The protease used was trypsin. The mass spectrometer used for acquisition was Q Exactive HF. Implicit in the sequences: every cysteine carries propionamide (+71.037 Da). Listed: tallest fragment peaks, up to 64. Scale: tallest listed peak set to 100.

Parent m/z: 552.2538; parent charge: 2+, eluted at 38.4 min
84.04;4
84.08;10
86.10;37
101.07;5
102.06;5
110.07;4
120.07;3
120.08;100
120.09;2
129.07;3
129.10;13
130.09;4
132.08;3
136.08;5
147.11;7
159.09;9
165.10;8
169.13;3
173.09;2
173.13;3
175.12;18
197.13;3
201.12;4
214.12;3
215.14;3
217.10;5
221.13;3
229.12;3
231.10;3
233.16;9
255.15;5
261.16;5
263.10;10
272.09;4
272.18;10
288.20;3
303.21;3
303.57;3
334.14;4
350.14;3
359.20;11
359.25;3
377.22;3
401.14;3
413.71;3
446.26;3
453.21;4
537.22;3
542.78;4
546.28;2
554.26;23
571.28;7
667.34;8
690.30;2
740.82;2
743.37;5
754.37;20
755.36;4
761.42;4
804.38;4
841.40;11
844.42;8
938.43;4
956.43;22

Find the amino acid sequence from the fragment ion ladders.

The precursor sits at m/z 552.2538 with charge 2+, so the neutral mass is 1102.493 Da.

y ions in order from the C-terminus, measured from water plus a proton (19.018):
y1 175.12: +156.10 = R
y3 453.21: +278.09 = a gap that may be D + Y, or F + M, or M + M(+15.99) (this step gives no order)
y4 554.26: +101.05 = T
y5 667.34: +113.08 = L/I
y6 754.37: +87.03 = S
y7 841.40: +87.03 = S
y8 956.43: +115.03 = a gap consistent with D
The last y ion falls 147.07 short of MH+, which corresponds to F

The b ladder begins at 1.007 (a proton) and is read from the N-terminus:
b2 263.10: +262.09 = a gap that may be D + F, or M + M (this step gives no order)
b3 350.14: +87.04 = S

Result: F{115.03}SSLT{278.09}R, incomplete where a mass is shown. I and L are not distinguished.

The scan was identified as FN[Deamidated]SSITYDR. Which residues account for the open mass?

The gap of 115.03 is N[Deamidated], calculated 115.027.
The gap of 278.09 is YD, calculated 278.090.
The whole peptide comes to 1102.493 Da, against 1102.493 measured.

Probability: 99%
Peak annotations:
- imm(L/I), 86.10
- imm(F), 120.08
- imm(Y), 136.08
- internal-SI-CO, 173.13
- y1, 175.12
- internal-IT-H2O, 197.13
- internal-SI, 201.12
- internal-IT, 215.14
- b2, 263.10
- b3, 350.14
- y3, 453.21
- y4-NH3, 537.22
- y4, 554.26
- y5, 667.34
- y6, 754.37
- y7, 841.40
- y8-H2O, 938.43
- y8, 956.43